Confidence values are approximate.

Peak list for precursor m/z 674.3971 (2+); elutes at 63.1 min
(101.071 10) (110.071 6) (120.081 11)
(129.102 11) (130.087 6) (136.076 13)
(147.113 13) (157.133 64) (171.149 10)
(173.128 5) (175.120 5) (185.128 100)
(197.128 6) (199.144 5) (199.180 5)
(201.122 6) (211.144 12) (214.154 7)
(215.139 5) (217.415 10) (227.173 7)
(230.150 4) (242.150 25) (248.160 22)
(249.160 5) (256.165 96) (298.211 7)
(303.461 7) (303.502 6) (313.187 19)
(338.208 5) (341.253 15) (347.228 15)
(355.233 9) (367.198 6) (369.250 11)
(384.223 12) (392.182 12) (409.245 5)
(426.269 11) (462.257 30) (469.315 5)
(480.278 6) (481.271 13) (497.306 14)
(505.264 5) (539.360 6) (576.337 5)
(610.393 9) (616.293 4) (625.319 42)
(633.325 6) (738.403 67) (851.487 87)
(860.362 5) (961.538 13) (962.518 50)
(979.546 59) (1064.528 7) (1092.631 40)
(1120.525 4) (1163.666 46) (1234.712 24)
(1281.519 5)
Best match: IAALQLLYDVTK
Conf.: 99%
Molecular formula: C63H106N14O18
Theoretical neutral mass: 1346.7810 Da
Mass error: -1.0 ppm
Matched intensity: 87%
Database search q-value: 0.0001
Protein match: MMS19 nucleotide excision repair protein (Mms19, Q95U54)
Location: 900-911
Precursor neutral mass: 1346.780 Da
What each peak is: b_2 at 185.128 | b_3 at 256.165 | y_7 at 851.487 | y_6 at 738.403 | a_2 at 157.133 | y_8 at 979.546 | y_8-NH3 at 962.518 | y_10 at 1163.666 | y_5 at 625.319 | y_9 at 1092.631 | y_4 at 462.257 | int LQ at 242.150 | y_11 at 1234.712 | y_2 at 248.160 | int ALQ at 313.187 | y_3 at 347.228 | a_4 at 341.253 | b_5 at 497.306 | y_8-H2O at 961.538 | y_1 at 147.113 | immonium Y at 136.076 | y_8-H2O^2 at 481.271 | int LYD at 392.182 | int AALQ at 384.223 | int ALQL at 426.269 | y_1-H2O at 129.102 | b_4 at 369.250 | immonium Q at 101.071 | int LQL at 355.233 | b_6 at 610.393 | int LL at 227.173 | int LQ-CO at 214.154 | y_1-NH3 at 130.087 | b_5-NH3 at 480.278 | int VT at 201.122 | int VT-CO at 173.128 | int LLYD at 505.264 | a_5 at 469.315 | int LL-CO at 199.180 | y_2-H2O at 230.150

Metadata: Sampled organism(s): Drosophila melanogaster. The study examines how synthetic foldamers that mimic double-stranded DNA affect the chromatin-bound proteome, with a focus on interference with the origin recognition complex. Drosophila cells were grown with 10 µM foldamer or without foldamer for 48 h, then separated into subcellular fractions for proteomic comparison. Cells were separated with a subcellular protein fractionation kit with an adapted MNase step, then digested by iST with SP3. Peptides were run on nanoLC C18 with a 50-min gradient and DDA on a Q Exactive HF or Orbitrap Exploris 480. Sample details: material: cultured cells; medium: Schneider's Drosophila medium; time: 48 h. Protease: trypsin. Data were collected with HCD fragmentation on Q Exactive HF.